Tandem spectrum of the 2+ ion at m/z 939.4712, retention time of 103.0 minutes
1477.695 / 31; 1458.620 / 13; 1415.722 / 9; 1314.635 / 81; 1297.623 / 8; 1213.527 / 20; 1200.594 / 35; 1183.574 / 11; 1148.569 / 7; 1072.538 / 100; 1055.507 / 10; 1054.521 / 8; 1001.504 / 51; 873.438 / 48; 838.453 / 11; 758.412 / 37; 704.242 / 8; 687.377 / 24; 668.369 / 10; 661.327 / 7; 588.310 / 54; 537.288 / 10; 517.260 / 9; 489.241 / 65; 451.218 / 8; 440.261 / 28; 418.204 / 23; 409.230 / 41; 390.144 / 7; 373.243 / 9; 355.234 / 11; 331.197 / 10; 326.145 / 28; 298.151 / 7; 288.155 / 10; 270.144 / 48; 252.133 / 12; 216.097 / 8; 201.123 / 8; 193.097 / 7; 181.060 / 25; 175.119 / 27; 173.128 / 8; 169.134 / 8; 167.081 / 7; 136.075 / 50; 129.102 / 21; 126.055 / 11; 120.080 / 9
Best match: ISSLYNQAQDAVVANER
Posterior probability: 99%
Next best: none
Modifications: none
Chemical formula: C79H128N24O29
Error: -0.0 ppm
Share of listed intensity explained: 67%
Cleavages seen: 14 of 16
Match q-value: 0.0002
Precursor neutral mass: 1876.928 Da
Order not fixed by the main ion series: I1-S2, N15-E16
Fragment assignments:
175.119,y1
418.204,y3
489.241,y4
588.310,y5
687.377,y6
758.412,y7
873.438,y8
1001.504,y9
1072.538,y10
1200.594,y11
1314.635,y12
1477.695,y13
201.123,b2
288.155,b3
1054.521,y10-H2O
1055.507,y10-NH3
1183.574,y11-NH3
270.144,b3-H2O
173.128,a2
451.218,SSLY internal
136.075,Y immonium

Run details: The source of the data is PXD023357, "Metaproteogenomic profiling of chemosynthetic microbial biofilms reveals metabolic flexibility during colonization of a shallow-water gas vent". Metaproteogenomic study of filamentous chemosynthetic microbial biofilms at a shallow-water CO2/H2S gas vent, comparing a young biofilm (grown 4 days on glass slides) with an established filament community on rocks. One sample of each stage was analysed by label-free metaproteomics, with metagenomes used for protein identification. Recorded for this sample: organism: microbial mat metagenome (Epsilon- and Gammaproteobacteria); material: filamentous microbial biofilm; setting: shallow-water marine gas vent, about 3 m depth; extract: total protein, Laemmli buffer and urea, in-gel trypsin digest; method: label-free nanoLC-MS/MS, C18, Q Exactive HF, data-dependent acquisition. The digesting enzyme was trypsin.